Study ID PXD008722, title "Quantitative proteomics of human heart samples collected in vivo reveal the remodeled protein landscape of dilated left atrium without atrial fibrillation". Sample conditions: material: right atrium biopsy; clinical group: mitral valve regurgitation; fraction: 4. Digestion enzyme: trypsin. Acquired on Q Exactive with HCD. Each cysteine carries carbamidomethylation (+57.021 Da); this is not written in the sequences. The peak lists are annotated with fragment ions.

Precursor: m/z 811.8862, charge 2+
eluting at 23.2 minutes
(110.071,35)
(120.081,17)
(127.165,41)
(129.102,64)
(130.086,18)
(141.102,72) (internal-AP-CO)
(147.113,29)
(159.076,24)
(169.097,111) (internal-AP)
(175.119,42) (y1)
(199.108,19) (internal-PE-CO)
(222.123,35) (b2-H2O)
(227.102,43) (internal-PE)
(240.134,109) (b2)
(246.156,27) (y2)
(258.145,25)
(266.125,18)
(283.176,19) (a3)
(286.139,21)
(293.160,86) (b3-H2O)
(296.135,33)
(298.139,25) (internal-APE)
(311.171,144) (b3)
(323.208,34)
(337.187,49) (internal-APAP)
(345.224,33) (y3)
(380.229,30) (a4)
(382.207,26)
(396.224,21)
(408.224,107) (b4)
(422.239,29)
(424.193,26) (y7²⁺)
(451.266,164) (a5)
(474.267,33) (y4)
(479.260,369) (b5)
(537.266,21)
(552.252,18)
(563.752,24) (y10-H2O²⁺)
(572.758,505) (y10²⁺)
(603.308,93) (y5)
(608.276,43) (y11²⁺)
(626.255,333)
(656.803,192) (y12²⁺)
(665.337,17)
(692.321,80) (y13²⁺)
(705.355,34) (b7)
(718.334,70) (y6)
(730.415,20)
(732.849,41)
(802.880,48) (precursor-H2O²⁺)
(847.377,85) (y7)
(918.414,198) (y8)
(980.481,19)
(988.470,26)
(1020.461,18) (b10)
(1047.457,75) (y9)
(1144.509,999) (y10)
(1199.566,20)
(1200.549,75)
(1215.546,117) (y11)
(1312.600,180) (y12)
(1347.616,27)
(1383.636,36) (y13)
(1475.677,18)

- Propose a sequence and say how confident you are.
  {"(-17.03)-QKAPAPEAEDEEVAR": "99%"}